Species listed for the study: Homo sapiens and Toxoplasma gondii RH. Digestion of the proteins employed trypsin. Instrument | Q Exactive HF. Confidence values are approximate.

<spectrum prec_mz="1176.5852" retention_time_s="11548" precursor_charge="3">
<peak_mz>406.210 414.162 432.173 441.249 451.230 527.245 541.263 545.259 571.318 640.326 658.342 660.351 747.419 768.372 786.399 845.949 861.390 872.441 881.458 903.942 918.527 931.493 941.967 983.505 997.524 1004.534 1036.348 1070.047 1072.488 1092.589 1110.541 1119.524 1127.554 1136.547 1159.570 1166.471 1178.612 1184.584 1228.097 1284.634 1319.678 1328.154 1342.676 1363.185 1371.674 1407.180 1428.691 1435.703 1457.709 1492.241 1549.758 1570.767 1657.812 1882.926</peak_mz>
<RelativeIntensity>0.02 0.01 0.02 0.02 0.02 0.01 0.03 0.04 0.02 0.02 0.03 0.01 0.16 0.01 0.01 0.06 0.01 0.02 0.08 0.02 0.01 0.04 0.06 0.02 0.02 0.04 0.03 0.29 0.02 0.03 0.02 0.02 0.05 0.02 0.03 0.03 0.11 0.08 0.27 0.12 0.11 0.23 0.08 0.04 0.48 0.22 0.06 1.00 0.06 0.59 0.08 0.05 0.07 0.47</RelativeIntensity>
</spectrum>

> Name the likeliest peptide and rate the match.
DTSQLLGASSLSNDMFVASQRPPQGPGAGNLGAGAR
Probability: 0.99

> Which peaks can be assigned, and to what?
414.162 b4-H2O, 432.173 b4, 527.245 b5-H2O, 545.259 b5, 640.326 b6-H2O, 658.342 b6, 660.351 y15²⁺, 786.399 b8, 845.949 y18²⁺, 872.441 y19-H2O²⁺, 881.458 y19²⁺, 997.524 y12, 1004.534 y21²⁺, 1070.047 y22²⁺, 1127.554 y23²⁺, 1184.584 y24²⁺, 1228.097 y25²⁺, 1284.634 y26²⁺, 1319.678 y15, 1328.154 y27²⁺, 1371.674 b27²⁺, 1407.180 b28²⁺, 1435.703 b29²⁺, 1492.241 y31²⁺

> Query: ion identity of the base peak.
The annotation at m/z 1435.703 is b29²⁺, which stands for the first 29 residues (DTSQLLGASSLSNDMFVASQRPPQGPGAG), charge 2+.